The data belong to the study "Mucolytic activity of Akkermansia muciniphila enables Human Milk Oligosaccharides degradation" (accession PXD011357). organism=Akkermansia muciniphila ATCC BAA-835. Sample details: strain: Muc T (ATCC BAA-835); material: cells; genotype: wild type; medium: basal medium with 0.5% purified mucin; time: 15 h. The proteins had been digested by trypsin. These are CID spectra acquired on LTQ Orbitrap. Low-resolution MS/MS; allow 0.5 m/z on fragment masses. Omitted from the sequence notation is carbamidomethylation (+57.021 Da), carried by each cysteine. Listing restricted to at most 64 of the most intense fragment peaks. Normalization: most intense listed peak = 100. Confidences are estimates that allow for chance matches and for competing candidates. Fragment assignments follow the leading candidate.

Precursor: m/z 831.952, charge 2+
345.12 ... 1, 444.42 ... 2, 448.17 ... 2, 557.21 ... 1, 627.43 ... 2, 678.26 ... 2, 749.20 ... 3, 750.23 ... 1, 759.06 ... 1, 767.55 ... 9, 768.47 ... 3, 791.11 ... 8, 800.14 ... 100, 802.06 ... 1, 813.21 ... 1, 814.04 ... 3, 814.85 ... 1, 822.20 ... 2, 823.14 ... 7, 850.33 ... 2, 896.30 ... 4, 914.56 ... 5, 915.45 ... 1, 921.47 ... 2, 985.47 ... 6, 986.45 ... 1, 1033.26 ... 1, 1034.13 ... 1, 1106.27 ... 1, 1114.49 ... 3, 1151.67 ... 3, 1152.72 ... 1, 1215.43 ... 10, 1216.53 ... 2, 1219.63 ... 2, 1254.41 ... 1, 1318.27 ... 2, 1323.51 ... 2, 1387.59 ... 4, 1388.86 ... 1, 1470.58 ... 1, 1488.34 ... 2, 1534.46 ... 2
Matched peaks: 767.55 (y7) | 914.56 (y8) | 985.47 (y9) | 1114.49 (y10) | 1215.43 (y11) | 1387.59 (y13) | 1534.46 (y14) | 678.26 (b6) | 749.20 (b7) | 896.30 (b8) | 1219.63 (b11) | 823.14 (precursor-H2O^2) | 750.23 (b7+i) | 768.47 (y7+i) | 915.45 (y8+i) | 986.45 (y9+i) | 1216.53 (y11+i)
Candidates:
1) KFGDTEAM[+15.9949]PLLVAVR (0.99)
PTMs: oxidation on M8 | Elemental formula: C74H123N19O22S | Explained intensity: 31% | Backbone bonds with an ion: 8 of 14 | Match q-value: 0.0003